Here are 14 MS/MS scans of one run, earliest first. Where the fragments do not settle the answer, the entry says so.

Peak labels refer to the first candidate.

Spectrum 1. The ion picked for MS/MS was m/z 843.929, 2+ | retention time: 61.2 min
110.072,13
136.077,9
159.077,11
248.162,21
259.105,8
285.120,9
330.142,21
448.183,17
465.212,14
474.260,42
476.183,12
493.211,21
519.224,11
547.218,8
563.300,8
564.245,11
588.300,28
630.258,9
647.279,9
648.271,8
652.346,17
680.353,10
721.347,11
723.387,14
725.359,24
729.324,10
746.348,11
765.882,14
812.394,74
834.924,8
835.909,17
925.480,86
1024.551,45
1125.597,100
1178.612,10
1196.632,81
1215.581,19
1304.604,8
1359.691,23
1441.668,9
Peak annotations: none
Candidate: not identified
Neutral mass: 1685.843 Da

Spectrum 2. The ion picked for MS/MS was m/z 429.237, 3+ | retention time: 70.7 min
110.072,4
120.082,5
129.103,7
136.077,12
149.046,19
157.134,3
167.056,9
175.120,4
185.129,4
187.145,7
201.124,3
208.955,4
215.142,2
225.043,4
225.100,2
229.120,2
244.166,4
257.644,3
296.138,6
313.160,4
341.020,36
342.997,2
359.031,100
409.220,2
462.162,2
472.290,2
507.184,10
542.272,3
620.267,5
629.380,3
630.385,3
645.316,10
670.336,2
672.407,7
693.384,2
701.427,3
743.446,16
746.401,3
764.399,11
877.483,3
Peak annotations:
ion	m/z
y(1) +R	175.120
y(6)	764.399
y(7) +L	877.483
b(2) +IA	185.129
b(4) +SH	409.220
a(2)	157.134
a(3)	244.166
immonium H	110.072
immonium Y	136.077
Candidate: IASHLPSYELR 60%; something else 40%
Neutral mass: 1284.689 Da

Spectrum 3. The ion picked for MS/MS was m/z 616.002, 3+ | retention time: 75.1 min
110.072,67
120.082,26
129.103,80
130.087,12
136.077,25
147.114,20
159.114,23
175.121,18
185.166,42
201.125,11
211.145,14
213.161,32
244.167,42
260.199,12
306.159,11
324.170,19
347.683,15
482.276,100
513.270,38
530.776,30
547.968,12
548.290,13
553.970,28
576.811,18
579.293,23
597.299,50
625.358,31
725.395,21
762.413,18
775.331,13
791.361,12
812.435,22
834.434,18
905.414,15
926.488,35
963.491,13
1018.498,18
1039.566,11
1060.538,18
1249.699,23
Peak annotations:
ion	m/z
y(1) +R	175.121
y(4) +PID(-18.01)	482.276
y(6) +KD	725.395
y(7) +S	812.435
y(8) +N	926.488
y(9) +L	1039.566
y(15)³⁺	553.970
b(3) +SVH	324.170
b(6) +SSV	597.299
b(7)²⁺ +P	347.683
b(12)	1249.699
b(12)²⁺	625.358
b(3)-H2O	306.159
b(6)-H2O	579.293
a(2)	159.114
int(PL)	211.145
immonium H	110.072
Candidate: SVHSSVPLLNSKDPID(-18.01)R 85%; something else 15%
Chemical formula: C80H132N24O26
Matched intensity: 49%
Protein: Acetyl-CoA carboxylase 1 (ACACA, Q13085)
Location: 1905-1921
Neutral mass: 1844.984 Da
Order not fixed by the main ion series: S1-V2, S4-V6, P14-D16

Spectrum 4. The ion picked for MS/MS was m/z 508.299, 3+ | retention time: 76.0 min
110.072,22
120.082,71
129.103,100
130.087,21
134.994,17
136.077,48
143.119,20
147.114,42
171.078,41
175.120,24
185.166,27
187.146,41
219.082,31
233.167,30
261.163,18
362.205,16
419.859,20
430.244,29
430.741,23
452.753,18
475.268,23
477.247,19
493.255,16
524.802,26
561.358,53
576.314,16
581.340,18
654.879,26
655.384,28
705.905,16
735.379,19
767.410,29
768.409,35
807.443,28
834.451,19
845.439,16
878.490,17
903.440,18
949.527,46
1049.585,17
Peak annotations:
ion	m/z
y(1) +K	147.114
y(6)	878.490
y(7) +A	949.527
y(7)²⁺	475.268
y(8)²⁺ +V	524.802
y(9)²⁺ +L	581.340
y(10)²⁺ +F	654.879
y(1)-H2O	129.103
y(1)-NH3	130.087
y(6)-H2O²⁺	430.741
a(2)	187.146
immonium F	120.082
y(10)²⁺ iso1	655.384
Candidate: LTFLVAQK(+57.02)DFRK 40%; LTFLVAQKD(+57.02)FRK 30%; something else 30%
Too few site-determining ions to place the modification firmly.
Neutral mass: 1521.875 Da

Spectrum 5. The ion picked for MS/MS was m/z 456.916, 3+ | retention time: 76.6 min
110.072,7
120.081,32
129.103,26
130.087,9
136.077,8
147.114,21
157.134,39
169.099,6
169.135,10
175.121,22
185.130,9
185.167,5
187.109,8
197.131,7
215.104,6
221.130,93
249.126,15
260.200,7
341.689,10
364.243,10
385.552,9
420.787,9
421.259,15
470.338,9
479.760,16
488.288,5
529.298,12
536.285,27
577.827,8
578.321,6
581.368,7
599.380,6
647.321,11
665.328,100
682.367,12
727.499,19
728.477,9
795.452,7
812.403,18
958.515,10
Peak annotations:
ion	m/z
y(1) +R	175.121
y(4) +LAE	488.288
y(5) +H(+57.02)	682.367
y(5)²⁺	341.689
y(6) +I	795.452
y(7) +Y	958.515
y(7)²⁺	479.760
y(8)²⁺ +V	529.298
y(9)²⁺ +P	577.827
y(9)³⁺	385.552
b(2) +VD	215.104
a(2)	187.109
int(IH(+57.02)L)	421.259
immonium H	110.072
immonium Y	136.077
Candidate: VDPVYIH(+57.02)LAER 75%; something else 25%
Neutral mass: 1367.726 Da

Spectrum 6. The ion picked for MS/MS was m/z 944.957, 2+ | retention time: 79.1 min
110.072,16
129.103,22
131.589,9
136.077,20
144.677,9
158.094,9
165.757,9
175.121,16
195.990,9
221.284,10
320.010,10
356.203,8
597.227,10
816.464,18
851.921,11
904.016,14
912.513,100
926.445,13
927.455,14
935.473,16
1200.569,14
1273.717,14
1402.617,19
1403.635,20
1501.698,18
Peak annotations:
ion	m/z
y(1) +R	175.121
y(10)	1200.569
y(12) +SD	1402.617
y(13) +V	1501.698
y(1)-NH3	158.094
immonium H	110.072
Candidate: VSVTVSDDGTLHMHFSR with an M+1 precursor 90%
Chemical formula: C80H126N24O27S
Matched intensity: 22%
Protein: RNA-binding protein NOB1 (NOB1, Q9ULX3)
Location: 296-312
Neutral mass: 1887.899 Da (M+1 peak)
Order not fixed by the main ion series: V1-T4, S6-D7, D8-S16

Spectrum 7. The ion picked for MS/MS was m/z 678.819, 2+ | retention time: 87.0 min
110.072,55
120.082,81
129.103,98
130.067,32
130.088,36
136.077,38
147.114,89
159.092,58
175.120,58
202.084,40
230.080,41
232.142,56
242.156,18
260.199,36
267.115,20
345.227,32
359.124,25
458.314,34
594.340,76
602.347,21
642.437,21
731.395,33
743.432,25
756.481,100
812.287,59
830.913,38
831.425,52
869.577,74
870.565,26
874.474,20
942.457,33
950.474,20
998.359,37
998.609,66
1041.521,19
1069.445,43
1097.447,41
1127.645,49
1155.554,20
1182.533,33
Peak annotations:
ion	m/z
y(1) +K	147.114
y(2) +L	260.199
y(7)	942.457
y(8) +V	1041.521
y(9) +N	1155.554
b(2) +SN	202.084
b(7)	812.287
b(8) +W	998.359
b(9) +V	1097.447
y(1)-H2O	129.103
y(1)-NH3	130.088
a(9)	1069.445
immonium W	159.092
Candidate: SNNVEMDWVLK plus a sodium ion in place of a proton (+21.982 Da), site not determined 90%
Protein: Heterogeneous nuclear ribonucleoprotein H (HNRNPH1, P31943)
Location: 88-98
Neutral mass: 1355.623 Da

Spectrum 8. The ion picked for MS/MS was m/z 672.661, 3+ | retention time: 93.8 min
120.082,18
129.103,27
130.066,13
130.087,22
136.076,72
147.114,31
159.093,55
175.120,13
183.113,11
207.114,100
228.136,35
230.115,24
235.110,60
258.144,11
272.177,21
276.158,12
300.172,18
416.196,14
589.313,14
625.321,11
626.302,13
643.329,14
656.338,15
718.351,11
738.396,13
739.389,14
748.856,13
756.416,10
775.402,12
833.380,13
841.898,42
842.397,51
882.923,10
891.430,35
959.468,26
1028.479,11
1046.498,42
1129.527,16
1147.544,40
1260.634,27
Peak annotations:
ion	m/z
y(1) +K	147.114
y(2) +E	276.158
y(6)	775.402
y(12)²⁺	748.856
y(13)²⁺ +W	841.898
y(14)²⁺ +V	891.430
b(2) +AY	235.110
y(1)-H2O	129.103
y(1)-NH3	130.087
y(2)-H2O	258.144
y(2)-NH3²⁺	130.066
y(10)-H2O²⁺	625.321
y(13)-NH3²⁺	833.380
y(14)-NH3²⁺	882.923
a(2)	207.114
int(WL-CO)	272.177
int(WL)	300.172
immonium Y	136.076
immonium W	159.093
y(13)²⁺ iso1	842.397
Candidate: AYVWDNNKDLAEWLEK and a sodium ion in place of a proton (+21.982 Da), position not fixed by the fragments 40%; something else 60%
Neutral mass: 2014.961 Da

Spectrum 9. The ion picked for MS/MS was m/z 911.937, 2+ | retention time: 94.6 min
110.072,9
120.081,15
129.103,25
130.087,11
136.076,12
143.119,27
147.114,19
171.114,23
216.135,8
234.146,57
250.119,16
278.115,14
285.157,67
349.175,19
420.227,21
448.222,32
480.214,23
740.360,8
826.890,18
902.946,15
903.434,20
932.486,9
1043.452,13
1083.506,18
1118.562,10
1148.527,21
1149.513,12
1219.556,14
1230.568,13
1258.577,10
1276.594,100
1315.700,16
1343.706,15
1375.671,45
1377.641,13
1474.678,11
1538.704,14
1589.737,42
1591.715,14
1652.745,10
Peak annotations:
ion	m/z
y(1) +K	147.114
y(2) +S	234.146
y(3) +D	349.175
y(4) +M	480.214
y(6) +FI	740.360
y(10)	1148.527
y(11) +A	1219.556
y(12) +G	1276.594
y(13) +V	1375.671
y(14) +Y	1538.704
y(15) +N	1652.745
y(15)²⁺	826.890
b(2) +AV	171.114
b(3) +N	285.157
b(4) +Y	448.222
b(10)	932.486
b(11) +E(+21.98)	1083.506
b(12) +F	1230.568
b(14) +IM	1474.678
b(15) +D	1589.737
y(1)-H2O	129.103
y(1)-NH3	130.087
y(2)-H2O	216.135
y(12)-H2O	1258.577
a(2)	143.119
a(4)	420.227
parent-H2O²⁺	902.946
parent-NH3²⁺	903.434
int(NY-CO)	250.119
int(NY)	278.115
immonium F	120.081
immonium Y	136.076
Candidate: AVNYVGAGTVEFIMDSK with a sodium ion in place of a proton (+21.982 Da) (unlocalised) 90%
Protein: Methylcrotonoyl-CoA carboxylase subunit alpha, mitochondrial (MCCC1, Q96RQ3)
Location: 312-328
Neutral mass: 1821.859 Da

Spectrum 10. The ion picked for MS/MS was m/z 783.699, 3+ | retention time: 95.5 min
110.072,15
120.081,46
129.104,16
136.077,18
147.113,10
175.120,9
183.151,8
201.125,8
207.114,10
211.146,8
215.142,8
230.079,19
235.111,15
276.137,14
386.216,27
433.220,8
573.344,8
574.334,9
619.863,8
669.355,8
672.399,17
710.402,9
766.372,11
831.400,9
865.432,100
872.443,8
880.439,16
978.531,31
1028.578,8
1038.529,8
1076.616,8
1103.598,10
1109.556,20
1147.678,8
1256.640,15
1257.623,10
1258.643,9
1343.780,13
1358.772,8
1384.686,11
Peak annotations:
ion	m/z
y(1) +R	175.120
y(3) +PN	386.216
y(7)	865.432
y(7)²⁺	433.220
y(9) +ML	1109.556
y(10) +F	1256.640
y(11) +Q	1384.686
y(14)²⁺ +VEF	880.439
b(2) +DN	230.079
int(LP-CO)	183.151
int(LP)	211.146
int(FQ)	276.137
immonium H	110.072
immonium F	120.081
Candidate: DNTC(+57.02)VVEFQFMLPTSH(+57.02)PNR 70%; something else 30%
Neutral mass: 2348.075 Da

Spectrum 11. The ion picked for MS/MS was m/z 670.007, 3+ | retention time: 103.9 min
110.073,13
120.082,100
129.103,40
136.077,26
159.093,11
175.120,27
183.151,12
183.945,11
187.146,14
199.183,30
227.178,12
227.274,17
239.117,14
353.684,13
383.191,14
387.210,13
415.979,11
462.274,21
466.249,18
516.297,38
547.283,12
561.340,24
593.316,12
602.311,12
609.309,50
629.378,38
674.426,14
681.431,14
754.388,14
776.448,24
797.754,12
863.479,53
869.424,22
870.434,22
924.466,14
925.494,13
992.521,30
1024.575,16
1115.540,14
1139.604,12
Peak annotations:
ion	m/z
y(1) +R	175.120
y(4) +NNL	516.297
y(5) +I	629.378
y(6) +F	776.448
y(7) +S	863.479
y(8) +E	992.521
y(9) +F	1139.604
b(2) +TH	239.117
b(4) +NL	466.249
b(5) +E(+14.02)	609.309
b(6)²⁺ +P	353.684
b(7) +Y	869.424
immonium H	110.073
immonium F	120.082
immonium Y	136.077
b(7) iso1	870.434
Candidate: THNLE(+14.02)PYFESFINNLR 90%
Chemical formula: C92H134N24O27
Matched intensity: 57%
Protein: Keratin, type II cytoskeletal 1 (KRT1, P04264)
Location: 224-239
Neutral mass: 2006.999 Da
Order not fixed by the main ion series: T1-H2, N3-L4, N13-L15

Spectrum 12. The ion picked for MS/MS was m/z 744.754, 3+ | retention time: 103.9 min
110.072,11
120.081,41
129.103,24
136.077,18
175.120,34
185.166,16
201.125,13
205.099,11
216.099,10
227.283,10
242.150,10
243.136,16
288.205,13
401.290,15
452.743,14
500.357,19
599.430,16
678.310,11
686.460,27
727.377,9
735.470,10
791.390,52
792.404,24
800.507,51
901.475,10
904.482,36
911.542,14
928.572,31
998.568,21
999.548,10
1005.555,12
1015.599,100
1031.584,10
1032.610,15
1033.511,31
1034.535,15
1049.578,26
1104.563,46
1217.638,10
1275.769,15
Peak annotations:
ion	m/z
y(1) +R	175.120
y(2) +I	288.205
y(3) +I	401.290
y(4) +V	500.357
y(5) +V	599.430
y(6) +S	686.460
y(7) +N	800.507
y(8) +Q	928.572
y(9) +S	1015.599
b(5)	678.310
b(6) +I	791.390
b(7) +L	904.482
b(7)²⁺	452.743
b(8) +E	1033.511
b(9) +A	1104.563
b(10) +I	1217.638
y(8)-NH3	911.542
y(9)-NH3	998.568
int(IS)	201.125
int(SQ)	216.099
int(LE)	243.136
immonium F	120.081
Candidate: KFESE(+57.02)ILEAISQNSVVIIR 35%; KFE(+57.02)SEILEAISQNSVVIIR 35%; something else 30%
Too few site-determining ions to place the modification firmly.
Neutral mass: 2231.240 Da

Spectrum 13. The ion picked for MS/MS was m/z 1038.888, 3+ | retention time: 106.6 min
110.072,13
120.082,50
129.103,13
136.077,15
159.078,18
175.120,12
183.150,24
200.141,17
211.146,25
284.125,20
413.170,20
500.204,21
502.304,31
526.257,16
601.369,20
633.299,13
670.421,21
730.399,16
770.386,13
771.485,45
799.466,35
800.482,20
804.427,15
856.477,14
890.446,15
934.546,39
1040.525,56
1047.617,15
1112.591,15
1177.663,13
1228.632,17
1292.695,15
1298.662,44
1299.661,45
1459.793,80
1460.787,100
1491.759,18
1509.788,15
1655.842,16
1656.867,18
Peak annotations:
ion	m/z
y(5)	502.304
y(6) +V	601.369
y(8) +GI	771.485
y(9) +Y	934.546
y(10) +L	1047.617
y(14)	1459.793
y(14)²⁺	730.399
b(6)	670.421
b(7) +E	799.466
b(10) +PSE	1112.591
b(11) +E(+57.02)	1298.662
y(1)-H2O	129.103
b(13)-NH3	1491.759
int(PL-CO)	183.150
int(PL)	211.146
int(E(+57.02)P)	284.125
int(EE(+57.02)P)	413.170
int(PSEE(+57.02))	500.204
int(EE(+57.02)PL)	526.257
immonium F	120.082
immonium Y	136.077
b(11) iso1	1299.661
y(14) iso1	1460.787
Candidate: KLDVTIEPSEE(+57.02)PLFPADELYGIVGANLK 35%; something else 65%
Neutral mass: 3113.642 Da

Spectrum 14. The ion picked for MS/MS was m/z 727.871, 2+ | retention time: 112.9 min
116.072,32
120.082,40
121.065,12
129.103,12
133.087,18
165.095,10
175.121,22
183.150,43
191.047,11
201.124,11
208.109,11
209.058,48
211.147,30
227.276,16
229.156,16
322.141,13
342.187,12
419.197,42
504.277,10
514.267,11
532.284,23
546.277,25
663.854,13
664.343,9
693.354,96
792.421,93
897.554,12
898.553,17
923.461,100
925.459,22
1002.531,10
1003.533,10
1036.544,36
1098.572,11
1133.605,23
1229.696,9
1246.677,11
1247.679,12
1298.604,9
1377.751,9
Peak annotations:
ion	m/z
y(1) +R	175.121
y(4) +ANW	546.277
y(5) +F	693.354
y(6) +V	792.421
y(7) +M	923.461
y(8) +L	1036.544
y(9) +P	1133.605
y(10) +L	1246.677
b(2) +E(+21.98)G	209.058
b(3) +L	322.141
b(4) +P	419.197
b(5) +L	532.284
b(2)-H2O	191.047
b(5)-H2O	514.267
int(LP-CO)	183.150
int(LP)	211.147
int(PLM)	342.187
immonium F	120.082
y(10) iso1	1247.679
Candidate: EGLPLMVFANWR and a sodium ion in place of a proton (+21.982 Da), position not fixed by the fragments 90%
Protein: Acetyl-CoA carboxylase 1 (ACACA, Q13085)
Location: 2036-2047
Neutral mass: 1453.727 Da

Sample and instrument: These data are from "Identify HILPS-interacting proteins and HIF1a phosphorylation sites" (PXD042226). The material is from Homo sapiens. The sample: material: RNA pull-down eluate; treatment: bait: biotinylated sense HILPS RNA. The peptides result from digestion with trypsin. Instrument: Q Exactive, HCD.